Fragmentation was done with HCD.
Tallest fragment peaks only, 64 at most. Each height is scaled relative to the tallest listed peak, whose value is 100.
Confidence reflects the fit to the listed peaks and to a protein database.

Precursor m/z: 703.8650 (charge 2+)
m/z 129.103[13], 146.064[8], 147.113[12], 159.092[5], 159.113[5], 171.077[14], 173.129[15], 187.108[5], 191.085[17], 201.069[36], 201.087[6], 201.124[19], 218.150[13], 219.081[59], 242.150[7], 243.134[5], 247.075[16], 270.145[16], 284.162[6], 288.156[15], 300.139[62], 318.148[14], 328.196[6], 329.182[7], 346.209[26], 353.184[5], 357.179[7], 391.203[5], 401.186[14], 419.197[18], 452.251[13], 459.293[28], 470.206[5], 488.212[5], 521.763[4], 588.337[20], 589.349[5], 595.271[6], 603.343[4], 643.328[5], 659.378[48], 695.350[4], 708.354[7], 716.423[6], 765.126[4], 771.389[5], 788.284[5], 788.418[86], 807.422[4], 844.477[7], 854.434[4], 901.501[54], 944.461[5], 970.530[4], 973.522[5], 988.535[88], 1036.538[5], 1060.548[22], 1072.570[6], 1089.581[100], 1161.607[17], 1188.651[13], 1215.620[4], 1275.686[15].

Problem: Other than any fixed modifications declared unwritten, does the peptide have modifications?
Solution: No modifications to list.

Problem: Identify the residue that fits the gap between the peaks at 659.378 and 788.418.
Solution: Here the gap is 129.040, a match for glutamate (E) with its residue mass of 129.043.

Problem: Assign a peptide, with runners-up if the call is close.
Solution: {"MSVTSLEAELQAK": "secure"}

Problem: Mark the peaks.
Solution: 147.113 is y1, 218.150 is y2, 346.209 is y3, 459.293 is y4, 588.337 is y5, 659.378 is y6, 788.418 is y7, 901.501 is y8, 988.535 is y9, 1089.581 is y10, 1188.651 is y11, 1275.686 is y12, 219.081 is b2, 318.148 is b3, 419.197 is b4, 129.103 is y1-H2O, 201.124 is y2-NH3, 328.196 is y3-H2O, 329.182 is y3-NH3, 771.389 is y7-NH3, 970.530 is y9-H2O, 201.069 is b2-H2O, 300.139 is b3-H2O, 401.186 is b4-H2O, 191.085 is a2, 391.203 is a4, 695.350 is parent-NH3^2, 159.113 is internal SV-CO, 187.108 is internal SV, 201.087 is internal EA, 242.150 is internal LQ, 243.134 is internal LE, 270.145 is internal SVT-H2O, 288.156 is internal SVT